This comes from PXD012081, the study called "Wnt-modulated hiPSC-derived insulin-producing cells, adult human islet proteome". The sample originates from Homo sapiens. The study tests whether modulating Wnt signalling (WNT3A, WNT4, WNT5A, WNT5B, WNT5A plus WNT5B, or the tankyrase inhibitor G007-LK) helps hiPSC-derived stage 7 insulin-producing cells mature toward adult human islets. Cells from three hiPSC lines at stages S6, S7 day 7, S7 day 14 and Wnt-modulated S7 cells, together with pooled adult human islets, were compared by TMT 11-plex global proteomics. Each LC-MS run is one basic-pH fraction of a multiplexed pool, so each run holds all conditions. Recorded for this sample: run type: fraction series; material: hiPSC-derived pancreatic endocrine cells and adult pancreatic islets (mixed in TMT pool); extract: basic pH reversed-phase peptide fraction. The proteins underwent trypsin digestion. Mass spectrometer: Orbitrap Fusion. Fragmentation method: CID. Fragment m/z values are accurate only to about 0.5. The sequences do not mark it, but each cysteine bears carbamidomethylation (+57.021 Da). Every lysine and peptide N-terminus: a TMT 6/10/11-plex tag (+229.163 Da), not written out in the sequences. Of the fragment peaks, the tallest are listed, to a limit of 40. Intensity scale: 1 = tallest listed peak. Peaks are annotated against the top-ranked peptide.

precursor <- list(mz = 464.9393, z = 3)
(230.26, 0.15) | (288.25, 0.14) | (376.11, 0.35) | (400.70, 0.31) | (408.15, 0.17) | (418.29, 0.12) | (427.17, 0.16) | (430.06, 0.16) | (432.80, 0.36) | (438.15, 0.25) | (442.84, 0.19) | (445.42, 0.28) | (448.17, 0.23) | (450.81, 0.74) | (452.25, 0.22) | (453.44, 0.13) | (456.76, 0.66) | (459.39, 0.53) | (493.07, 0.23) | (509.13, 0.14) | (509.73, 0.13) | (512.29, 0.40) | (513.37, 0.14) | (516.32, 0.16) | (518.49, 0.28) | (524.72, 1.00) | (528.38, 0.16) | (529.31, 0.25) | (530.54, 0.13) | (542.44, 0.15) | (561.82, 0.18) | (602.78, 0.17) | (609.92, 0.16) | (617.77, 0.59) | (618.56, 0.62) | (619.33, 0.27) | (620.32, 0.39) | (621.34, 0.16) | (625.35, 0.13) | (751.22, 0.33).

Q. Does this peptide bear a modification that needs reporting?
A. No, none.

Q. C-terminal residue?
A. R (arginine).

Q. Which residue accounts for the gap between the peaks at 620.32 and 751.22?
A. A difference of 130.90 is observed; it matches methionine (M), residue mass 131.04.

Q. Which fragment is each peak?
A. y4 (529.31), b3 +YIN (620.32), b4 +M (751.22), b4^2+ (376.11), b5^2+ +L (432.80), b7^2+ +TR (561.82), b8^2+ +P (609.92), b3 M+1 (621.34)

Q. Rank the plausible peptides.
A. YINMLTRPR
Confidence: 95%

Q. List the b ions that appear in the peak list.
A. b3, b4, b5, b7 and b8.

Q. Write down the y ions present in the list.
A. y4.

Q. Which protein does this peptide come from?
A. Pancreatic polypeptide prohormone (PPY, P01298), residues 56 to 64.

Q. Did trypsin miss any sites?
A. The peptide contains none.